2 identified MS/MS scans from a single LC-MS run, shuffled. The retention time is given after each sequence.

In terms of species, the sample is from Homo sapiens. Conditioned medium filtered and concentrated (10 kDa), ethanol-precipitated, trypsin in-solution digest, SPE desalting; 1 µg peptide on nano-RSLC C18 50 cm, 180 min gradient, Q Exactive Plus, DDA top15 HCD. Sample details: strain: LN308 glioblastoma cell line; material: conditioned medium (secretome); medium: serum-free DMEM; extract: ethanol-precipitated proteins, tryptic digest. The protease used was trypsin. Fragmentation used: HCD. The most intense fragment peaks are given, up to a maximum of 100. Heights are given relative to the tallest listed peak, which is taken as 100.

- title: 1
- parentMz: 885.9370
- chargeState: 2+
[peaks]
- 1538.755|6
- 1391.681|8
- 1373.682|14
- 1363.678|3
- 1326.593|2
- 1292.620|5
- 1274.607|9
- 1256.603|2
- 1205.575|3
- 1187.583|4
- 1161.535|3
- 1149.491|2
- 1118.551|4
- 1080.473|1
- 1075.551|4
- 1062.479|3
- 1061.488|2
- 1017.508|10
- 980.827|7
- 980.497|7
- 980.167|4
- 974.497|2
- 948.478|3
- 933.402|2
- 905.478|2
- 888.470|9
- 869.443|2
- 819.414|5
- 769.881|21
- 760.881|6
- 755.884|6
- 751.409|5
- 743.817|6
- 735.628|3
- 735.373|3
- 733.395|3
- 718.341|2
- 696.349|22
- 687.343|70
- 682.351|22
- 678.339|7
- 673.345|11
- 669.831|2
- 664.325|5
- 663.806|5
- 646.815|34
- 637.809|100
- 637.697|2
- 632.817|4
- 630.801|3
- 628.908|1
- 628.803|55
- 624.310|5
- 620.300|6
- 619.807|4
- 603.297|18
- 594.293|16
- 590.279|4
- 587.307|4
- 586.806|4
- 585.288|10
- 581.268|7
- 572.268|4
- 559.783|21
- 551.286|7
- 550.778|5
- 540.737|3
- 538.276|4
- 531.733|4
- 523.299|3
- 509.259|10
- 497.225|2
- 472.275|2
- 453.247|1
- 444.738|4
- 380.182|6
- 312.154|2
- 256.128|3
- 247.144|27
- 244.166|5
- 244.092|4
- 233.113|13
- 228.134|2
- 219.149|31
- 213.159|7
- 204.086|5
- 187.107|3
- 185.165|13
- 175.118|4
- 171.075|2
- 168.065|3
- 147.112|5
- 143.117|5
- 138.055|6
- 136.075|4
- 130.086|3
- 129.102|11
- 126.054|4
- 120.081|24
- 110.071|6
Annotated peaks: {"y2 +VD": 233.113, "y3 +F": 380.182, "b2 +LV": 213.159, "b7": 751.409, "b8 +H": 888.470, "b8(2+)": 444.738, "b9 +E": 1017.508, "b9(2+)": 509.259, "b10 +T": 1118.551, "b10(2+)": 559.783, "b11(2+) +S": 603.297, "b12 +S": 1292.620, "b12(2+)": 646.815, "b13 +V": 1391.681, "b13(2+)": 696.349, "b14 +F": 1538.755, "b14(2+)": 769.881, "b15(2+) +V": 819.414, "b7-H2O": 733.395, "b10-H2O(2+)": 550.778, "b11-H2O": 1187.583, "b11-H2O(2+)": 594.293, "b12-H2O": 1274.607, "b12-H2O(2+)": 637.809, "b13-H2O": 1373.682, "b13-H2O(2+)": 687.343, "b14-H2O(2+)": 760.881, "a2": 185.165, "int. VS": 187.107, "int. VF-CO": 219.149, "int. VF": 247.144, "imm H": 110.071, "imm F": 120.081}
Sequence: LVSNHSLHETSSVFVD
ID confidence: 0.99
Next best: -
RT: 48.0 min

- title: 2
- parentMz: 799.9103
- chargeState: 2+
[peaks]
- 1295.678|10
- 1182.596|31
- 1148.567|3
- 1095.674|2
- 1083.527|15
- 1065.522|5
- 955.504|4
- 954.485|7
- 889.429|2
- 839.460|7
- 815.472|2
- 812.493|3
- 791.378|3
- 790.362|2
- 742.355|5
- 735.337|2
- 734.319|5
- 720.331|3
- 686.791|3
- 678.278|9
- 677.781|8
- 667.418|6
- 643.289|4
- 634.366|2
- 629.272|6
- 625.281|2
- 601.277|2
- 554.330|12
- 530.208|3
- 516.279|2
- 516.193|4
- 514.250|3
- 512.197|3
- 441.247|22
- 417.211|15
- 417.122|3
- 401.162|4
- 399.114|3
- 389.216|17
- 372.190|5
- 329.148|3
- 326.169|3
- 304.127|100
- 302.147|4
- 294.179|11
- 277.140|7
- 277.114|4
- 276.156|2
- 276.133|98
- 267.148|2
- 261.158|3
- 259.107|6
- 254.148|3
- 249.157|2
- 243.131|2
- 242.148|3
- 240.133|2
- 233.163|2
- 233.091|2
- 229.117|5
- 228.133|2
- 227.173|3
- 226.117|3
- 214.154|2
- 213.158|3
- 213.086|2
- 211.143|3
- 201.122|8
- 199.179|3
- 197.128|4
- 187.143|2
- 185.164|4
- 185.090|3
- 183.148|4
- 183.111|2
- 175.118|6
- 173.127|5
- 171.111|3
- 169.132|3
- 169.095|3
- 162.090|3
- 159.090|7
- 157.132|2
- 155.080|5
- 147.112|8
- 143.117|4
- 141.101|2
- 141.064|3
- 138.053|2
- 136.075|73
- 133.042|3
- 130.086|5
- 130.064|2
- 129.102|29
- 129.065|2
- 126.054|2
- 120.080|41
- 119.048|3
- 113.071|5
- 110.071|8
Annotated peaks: {"y1 +K": 147.112, "y2 +F": 294.179, "y3 +F": 441.247, "y4 +I": 554.330, "y5 +I": 667.418, "y7 +GD": 839.460, "y8 +D": 954.485, "y9 +E": 1083.527, "y10 +V": 1182.596, "y11 +I": 1295.678, "b1 +[Delta:H(2)C(2)]-N": 141.064, "b2 +Y": 304.127, "b3 +I": 417.211, "b4 +V": 516.279, "y1-H2O": 129.102, "y1-NH3": 130.086, "y9-H2O": 1065.522, "a1": 113.071, "a2": 276.133, "a3": 389.216, "int. IV-CO": 185.164, "int. II-CO": 199.179, "int. VE-CO": 201.122, "int. IV": 213.158, "int. II": 227.173, "int. VE": 229.117, "int. IF-CO": 233.163, "int. IF": 261.158, "int. VEDG": 401.162, "int. EDGD": 417.122, "imm F": 120.080, "imm Y": 136.075}
Sequence: [Delta:H(2)C(2)]-NYIVEDGDIIFFK
ID confidence: 0.90
Next best: -
RT: 144.7 min